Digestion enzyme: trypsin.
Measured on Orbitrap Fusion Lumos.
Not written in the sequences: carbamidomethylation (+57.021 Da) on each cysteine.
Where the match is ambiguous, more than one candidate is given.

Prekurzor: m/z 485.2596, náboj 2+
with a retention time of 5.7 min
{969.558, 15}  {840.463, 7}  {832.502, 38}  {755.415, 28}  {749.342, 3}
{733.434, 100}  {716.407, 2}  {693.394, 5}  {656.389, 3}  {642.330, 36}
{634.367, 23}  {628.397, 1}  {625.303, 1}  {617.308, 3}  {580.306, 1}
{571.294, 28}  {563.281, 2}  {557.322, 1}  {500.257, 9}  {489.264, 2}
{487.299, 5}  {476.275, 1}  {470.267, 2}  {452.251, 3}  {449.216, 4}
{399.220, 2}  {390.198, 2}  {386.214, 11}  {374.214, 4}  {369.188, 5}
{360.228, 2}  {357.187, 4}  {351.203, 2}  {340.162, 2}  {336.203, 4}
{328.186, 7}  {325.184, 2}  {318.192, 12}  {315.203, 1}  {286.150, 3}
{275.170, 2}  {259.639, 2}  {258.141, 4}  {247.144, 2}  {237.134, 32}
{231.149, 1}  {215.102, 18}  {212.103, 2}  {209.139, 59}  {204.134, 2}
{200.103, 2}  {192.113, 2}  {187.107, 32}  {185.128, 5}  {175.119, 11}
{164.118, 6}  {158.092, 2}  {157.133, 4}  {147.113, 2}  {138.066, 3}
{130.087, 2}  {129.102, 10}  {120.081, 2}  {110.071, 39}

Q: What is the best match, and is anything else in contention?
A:
- DVLAANPNR (confidence 99%)

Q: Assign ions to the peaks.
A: 642.33 -> y6, 187.11 -> a2, 755.42 -> y7, 571.29 -> y5, 215.10 -> b2, 175.12 -> y1, 386.21 -> y3, 500.26 -> y4, 328.19 -> b3, 369.19 -> y3-NH3, 286.15 -> y5²⁺, 452.25 -> b5-H2O, 158.09 -> y1-NH3, 399.22 -> b4, 625.30 -> y6-NH3

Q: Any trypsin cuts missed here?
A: Missed sites: 0.

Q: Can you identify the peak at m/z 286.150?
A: That peak, m/z 286.150, is y5²⁺: the last 5 residues (ANPNR), charge 2+.

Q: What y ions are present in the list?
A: y1, y3, y4, y5, y6 and y7.